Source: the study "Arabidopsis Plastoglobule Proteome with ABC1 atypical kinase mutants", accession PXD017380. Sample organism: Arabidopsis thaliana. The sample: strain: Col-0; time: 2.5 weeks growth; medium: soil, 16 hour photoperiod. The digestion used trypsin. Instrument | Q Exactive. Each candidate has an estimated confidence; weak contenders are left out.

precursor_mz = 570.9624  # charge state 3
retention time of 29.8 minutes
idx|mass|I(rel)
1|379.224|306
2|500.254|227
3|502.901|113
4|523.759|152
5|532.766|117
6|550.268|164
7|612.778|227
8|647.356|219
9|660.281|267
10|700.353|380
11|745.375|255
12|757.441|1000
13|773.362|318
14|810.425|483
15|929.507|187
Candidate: RLDDC(cam)LKYC(cam)IVAGK 0.90
Mods: carbamidomethylation on C5 and carbamidomethylation on C9
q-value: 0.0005
Measured neutral mass: 1709.865 Da
Order not shown by the fragments: R1-D4, I10-K14
Fragment ions:
- 500.254: b4
- 523.759: b8-H2O 2+
- 532.766: b8 2+
- 612.778: b9 2+
- 647.356: y6
- 660.281: b5
- 745.375: b12-H2O 2+
- 773.362: b6
- 810.425: y7